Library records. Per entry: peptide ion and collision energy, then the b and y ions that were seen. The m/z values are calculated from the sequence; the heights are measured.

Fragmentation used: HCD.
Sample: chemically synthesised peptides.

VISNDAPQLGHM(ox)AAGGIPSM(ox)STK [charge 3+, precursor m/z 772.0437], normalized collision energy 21
<peaks>
(1108.028,18) <y22^2+>
(1051.486,999) <y21^2+>
(1035.514,15) <y11>
(1007.970,121) <y20^2+>
(990.469,4) <b20^2+>
(964.477,28) <y10>
(950.948,105) <y19^2+>
(938.494,20) <b9>
(893.440,254) <y9>
(893.435,254) <y18^2+>
(857.916,492) <y17^2+>
(836.418,21) <y8>
(825.410,79) <b8>
(824.909,98) <b17^2+>
(809.390,14) <y16^2+>
(779.397,10) <y7>
(768.367,45) <b16^2+>
(745.361,41) <y15^2+>
(739.856,11) <b15^2+>
(711.346,53) <b14^2+>
(697.352,8) <b7>
(688.818,104) <y14^2+>
(675.827,30) <b13^2+>
(666.313,216) <y6>
(660.308,10) <y13^2+>
(640.309,9) <b12^2+>
(600.299,76) <b6>
(591.778,8) <y12^2+>
(569.260,3) <y5>
(566.791,4) <b11^2+>
(529.262,59) <b5>
(414.235,13) <b4>
(333.660,14) <y6^2+>
(300.192,62) <b3>
(248.160,4) <y2>
(213.160,392) <b2>
(147.113,4) <y1>
</peaks>

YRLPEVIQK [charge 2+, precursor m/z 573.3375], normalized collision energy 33
<peaks>
(999.562,284) <b8>
(871.504,745) <b7>
(826.503,45) <y7>
(758.420,999) <b6>
(713.419,60) <y6>
(659.351,580) <b5>
(487.324,38) <y4>
(436.255,20) <b7^2+>
(433.256,63) <b3>
(388.255,78) <y3>
(379.713,61) <b6^2+>
(330.179,46) <b5^2+>
(320.172,67) <b2>
(275.171,175) <y2>
(147.113,228) <y1>
</peaks>

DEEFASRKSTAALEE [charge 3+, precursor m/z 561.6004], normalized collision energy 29
<peaks>
(835.358,35) <b7>
(768.370,202) <b14^2+>
(719.862,128) <y13^2+>
(703.849,213) <b13^2+>
(655.341,71) <y12^2+>
(647.307,135) <b12^2+>
(633.309,70) <y6>
(611.789,26) <b11^2+>
(592.225,38) <b5>
(581.807,97) <y11^2+>
(521.188,82) <b4>
(374.119,379) <b3>
(277.103,75) <y2>
(245.077,480) <b2>
(148.060,999) <y1>
</peaks>

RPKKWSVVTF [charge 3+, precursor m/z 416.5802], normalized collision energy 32
<peaks>
(882.531,59) <b7>
(783.462,42) <b6>
(696.430,49) <b5>
(541.827,45) <b9^2+>
(491.303,221) <b8^2+>
(441.769,235) <b7^2+>
(392.235,48) <b6^2+>
(382.256,36) <b3>
(348.719,19) <b5^2+>
(267.134,203) <y2>
(254.161,61) <b2>
(166.086,999) <y1>
</peaks>

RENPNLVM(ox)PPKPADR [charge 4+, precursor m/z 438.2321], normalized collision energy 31
<peaks>
(927.472,22) <y8>
(780.436,320) <y7>
(724.374,15) <b6>
(683.383,145) <y6>
(627.337,38) <y11^2+>
(611.290,147) <b5>
(586.331,30) <y5>
(570.316,102) <y10^2+>
(513.774,125) <y9^2+>
(497.247,19) <b4>
(464.239,442) <y8^2+>
(458.236,226) <y4>
(450.911,76) <y12^3+>
(400.194,999) <b3>
(390.722,601) <y7^2+>
(362.690,15) <b6^2+>
(361.183,18) <y3>
(342.195,75) <y6^2+>
(309.829,9) <y8^3+>
(306.148,28) <b5^2+>
(293.669,8) <y5^2+>
(290.146,9) <y2>
(286.151,135) <b2>
(249.127,12) <b4^2+>
(229.622,25) <y4^2+>
(181.095,26) <y3^2+>
(175.119,144) <y1>
</peaks>

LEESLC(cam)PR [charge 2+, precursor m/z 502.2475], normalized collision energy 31
<peaks>
(890.404,288) <y7>
(761.361,999) <y6>
(632.318,382) <y5>
(545.286,116) <y4>
(459.209,11) <b4>
(432.202,178) <y3>
(381.184,5) <y6^2+>
(372.177,27) <b3>
(316.663,5) <y5^2+>
(273.147,5) <y4^2+>
(272.172,152) <y2>
(243.134,324) <b2>
(175.119,45) <y1>
</peaks>

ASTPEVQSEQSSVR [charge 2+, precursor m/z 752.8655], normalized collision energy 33
<peaks>
(1346.655,25) <y12>
(1245.607,600) <y11>
(1148.554,221) <y10>
(1019.512,641) <y9>
(920.443,797) <y8>
(792.385,647) <y7>
(713.346,10) <b7>
(705.353,152) <y6>
(673.831,125) <y12^2+>
(623.307,999) <y11^2+>
(585.288,14) <b6>
(576.310,181) <y5>
(574.781,10) <y10^2+>
(510.259,44) <y9^2+>
(486.219,22) <b5>
(460.725,14) <y8^2+>
(448.251,120) <y4>
(361.219,68) <y3>
(357.177,12) <b4>
(274.187,43) <y2>
(175.119,112) <y1>
(159.076,41) <b2>
</peaks>

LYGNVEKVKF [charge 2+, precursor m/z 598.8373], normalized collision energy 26
<peaks>
(1083.583,128) <y9>
(1031.588,42) <b9>
(920.520,999) <y8>
(903.493,443) <b8>
(863.499,70) <y7>
(804.425,70) <b7>
(749.456,112) <y6>
(650.387,154) <y5>
(547.287,68) <b5>
(542.295,420) <y9^2+>
(521.345,60) <y4>
(516.298,220) <b9^2+>
(460.764,237) <y8^2+>
(448.219,60) <b4>
(393.250,35) <y3>
(334.176,34) <b3>
(294.181,198) <y2>
(277.155,350) <b2>
(166.086,144) <y1>
</peaks>

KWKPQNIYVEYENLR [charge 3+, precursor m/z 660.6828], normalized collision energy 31
<peaks>
(1537.765,60) <y12>
(1312.653,46) <y10>
(1198.610,49) <y9>
(1157.647,21) <b9>
(1085.526,762) <y8>
(1058.578,104) <b8>
(926.473,44) <y14^2+>
(922.463,878) <y7>
(895.515,86) <b7>
(833.433,134) <y13^2+>
(823.394,999) <y6>
(782.431,110) <b6>
(769.386,78) <y12^2+>
(694.352,590) <y5>
(668.388,54) <b5>
(643.848,52) <b10^2+>
(579.327,75) <b9^2+>
(531.289,182) <y4>
(529.793,128) <b8^2+>
(461.735,21) <y7^2+>
(448.261,141) <b7^2+>
(443.277,73) <b3>
(402.246,137) <y3>
(391.719,53) <b6^2+>
(347.680,21) <y5^2+>
(315.182,115) <b2>
(288.203,30) <y2>
(175.119,144) <y1>
</peaks>

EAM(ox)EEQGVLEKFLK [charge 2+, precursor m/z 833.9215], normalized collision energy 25
<peaks>
(1520.730,231) <b13>
(1466.756,43) <y12>
(1407.646,172) <b12>
(1319.721,410) <y11>
(1260.578,31) <b11>
(1190.678,488) <y10>
(1132.483,191) <b10>
(1061.635,633) <y9>
(1003.440,102) <b9>
(933.577,999) <y8>
(890.356,292) <b8>
(876.555,168) <y7>
(791.288,131) <b7>
(777.487,728) <y6>
(769.400,459) <y13^2+>
(760.869,74) <b13^2+>
(734.266,173) <b6>
(733.882,958) <y12^2+>
(704.327,97) <b12^2+>
(664.403,398) <y5>
(660.364,108) <y11^2+>
(630.792,25) <b11^2+>
(606.208,256) <b5>
(595.843,75) <y10^2+>
(535.360,460) <y4>
(477.165,157) <b4>
(467.292,23) <y8^2+>
(407.265,516) <y3>
(348.122,244) <b3>
(260.197,361) <y2>
(201.087,59) <b2>
(147.113,389) <y1>
</peaks>